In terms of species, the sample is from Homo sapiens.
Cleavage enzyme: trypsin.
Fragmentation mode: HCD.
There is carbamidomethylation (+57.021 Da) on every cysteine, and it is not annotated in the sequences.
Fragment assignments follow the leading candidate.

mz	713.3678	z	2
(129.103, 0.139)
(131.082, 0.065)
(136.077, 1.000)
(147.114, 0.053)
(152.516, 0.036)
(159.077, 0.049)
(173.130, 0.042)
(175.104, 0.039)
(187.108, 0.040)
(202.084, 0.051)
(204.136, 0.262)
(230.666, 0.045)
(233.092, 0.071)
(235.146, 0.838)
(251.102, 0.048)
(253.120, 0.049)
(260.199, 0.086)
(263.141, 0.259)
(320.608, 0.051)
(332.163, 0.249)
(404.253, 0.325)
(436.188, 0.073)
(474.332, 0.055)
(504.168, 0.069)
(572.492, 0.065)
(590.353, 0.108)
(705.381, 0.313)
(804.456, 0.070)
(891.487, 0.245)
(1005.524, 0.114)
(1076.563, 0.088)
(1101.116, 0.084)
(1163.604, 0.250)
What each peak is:
immonium Y	136.077
a2	235.146
y4	404.253
y7	705.381
y2	204.136
b2	263.141
y12	1163.604
b3-18	332.163
y9	891.487
y1-18	129.103
y10	1005.524
y6	590.353
y11	1076.563
internal-YSAN	436.188
y8	804.456
internal-SA-28	131.082
y1	147.114
internal-NS	202.084
internal-SA	159.077
y2-17	187.108
Leading candidate: VYSANSVN(+0.98)SVSLGK (prob. 0.99)
Formula: C61H100N16O23; Calculated mass: 1424.7147 Da; Mass error: +4.4 ppm; Explained intensity: 86%; Bond coverage: 10 of 13; Protein match: Cytosolic carboxypeptidase 1 (AGTPBP1, Q9UPW5); Position in protein: 185-198; Species: Homo sapiens; Measured neutral mass: 1424.721 Da